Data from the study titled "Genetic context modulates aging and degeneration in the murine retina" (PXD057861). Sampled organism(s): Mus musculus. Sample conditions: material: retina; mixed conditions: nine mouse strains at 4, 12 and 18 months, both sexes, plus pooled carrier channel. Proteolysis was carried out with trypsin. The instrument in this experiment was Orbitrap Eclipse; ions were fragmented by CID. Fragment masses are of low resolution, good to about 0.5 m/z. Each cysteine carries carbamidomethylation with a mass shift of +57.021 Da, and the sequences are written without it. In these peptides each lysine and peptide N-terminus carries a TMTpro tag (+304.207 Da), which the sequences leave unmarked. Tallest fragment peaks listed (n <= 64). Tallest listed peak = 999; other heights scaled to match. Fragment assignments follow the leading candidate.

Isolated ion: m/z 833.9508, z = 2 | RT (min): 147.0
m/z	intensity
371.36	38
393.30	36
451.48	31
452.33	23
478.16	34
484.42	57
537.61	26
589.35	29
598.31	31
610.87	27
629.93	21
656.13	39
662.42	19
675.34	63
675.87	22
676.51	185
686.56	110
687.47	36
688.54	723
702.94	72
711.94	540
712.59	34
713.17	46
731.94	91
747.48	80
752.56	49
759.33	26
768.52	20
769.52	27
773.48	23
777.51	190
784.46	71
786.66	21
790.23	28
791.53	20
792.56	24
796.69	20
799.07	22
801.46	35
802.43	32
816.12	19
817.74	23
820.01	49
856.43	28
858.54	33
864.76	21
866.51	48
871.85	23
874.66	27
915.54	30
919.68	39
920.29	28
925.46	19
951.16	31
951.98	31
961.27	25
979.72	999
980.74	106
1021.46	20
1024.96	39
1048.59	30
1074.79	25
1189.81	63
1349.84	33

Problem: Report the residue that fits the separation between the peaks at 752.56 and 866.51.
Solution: The residue mass of asparagine (N) is 114.04, which matches the gap of 113.95.

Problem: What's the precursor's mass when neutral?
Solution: Neutral mass = 2 × (m/z − 1.00728) = 1665.887 Da.

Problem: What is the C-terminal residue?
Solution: Residue: tryptophan (W).

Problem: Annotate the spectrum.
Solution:
589.35	b3
688.54	y5
752.56	b4
801.46	y6
866.51	b5
915.54	y7
979.72	b6
980.74	b6 iso1
1189.81	b8
1349.84	b9

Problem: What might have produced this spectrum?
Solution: GNIYNIPICLW [very high, 99%]

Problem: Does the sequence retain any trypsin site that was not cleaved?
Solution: There are none.

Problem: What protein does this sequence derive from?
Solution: Tumor susceptibility gene 101 protein (Tsg101, Q61187), residues 65 to 75.

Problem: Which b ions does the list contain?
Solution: b3, b4, b5, b6, b8 and b9.